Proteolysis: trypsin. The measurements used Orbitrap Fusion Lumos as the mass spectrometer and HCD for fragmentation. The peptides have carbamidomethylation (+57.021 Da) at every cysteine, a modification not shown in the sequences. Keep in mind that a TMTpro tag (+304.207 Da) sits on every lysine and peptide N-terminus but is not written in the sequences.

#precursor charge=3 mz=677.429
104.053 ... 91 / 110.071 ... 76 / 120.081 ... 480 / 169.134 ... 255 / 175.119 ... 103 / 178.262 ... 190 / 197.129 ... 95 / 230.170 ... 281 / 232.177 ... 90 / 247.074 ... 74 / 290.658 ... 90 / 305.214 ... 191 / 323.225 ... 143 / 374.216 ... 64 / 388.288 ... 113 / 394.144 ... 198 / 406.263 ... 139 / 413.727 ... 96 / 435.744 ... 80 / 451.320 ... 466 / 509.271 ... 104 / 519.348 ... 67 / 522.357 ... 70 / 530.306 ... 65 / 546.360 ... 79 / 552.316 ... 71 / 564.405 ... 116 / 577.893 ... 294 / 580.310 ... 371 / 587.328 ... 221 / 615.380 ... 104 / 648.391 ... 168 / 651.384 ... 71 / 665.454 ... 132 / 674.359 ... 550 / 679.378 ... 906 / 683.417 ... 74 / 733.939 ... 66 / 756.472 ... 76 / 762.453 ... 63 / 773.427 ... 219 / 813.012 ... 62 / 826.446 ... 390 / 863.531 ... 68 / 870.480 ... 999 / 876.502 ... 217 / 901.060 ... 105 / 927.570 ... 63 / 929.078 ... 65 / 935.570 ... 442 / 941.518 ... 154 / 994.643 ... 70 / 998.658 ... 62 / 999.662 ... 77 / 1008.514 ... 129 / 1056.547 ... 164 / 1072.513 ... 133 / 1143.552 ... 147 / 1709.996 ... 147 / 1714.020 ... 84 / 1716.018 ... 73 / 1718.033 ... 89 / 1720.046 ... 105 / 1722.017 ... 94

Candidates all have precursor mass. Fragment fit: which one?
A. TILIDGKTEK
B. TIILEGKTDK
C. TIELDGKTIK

C fits best. b and y ions with a match: 5 for A, 5 for B and 12 for C.

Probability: 0.99
What each peak is:
451.320	y1
564.405	y2
665.454	y3
577.893	y5^2
756.472	y8^2
813.012	y9^2
406.263	b1
519.348	b2
648.391	b3
876.502	b5
683.417	b7^2
733.939	b8^2
305.214	tag ion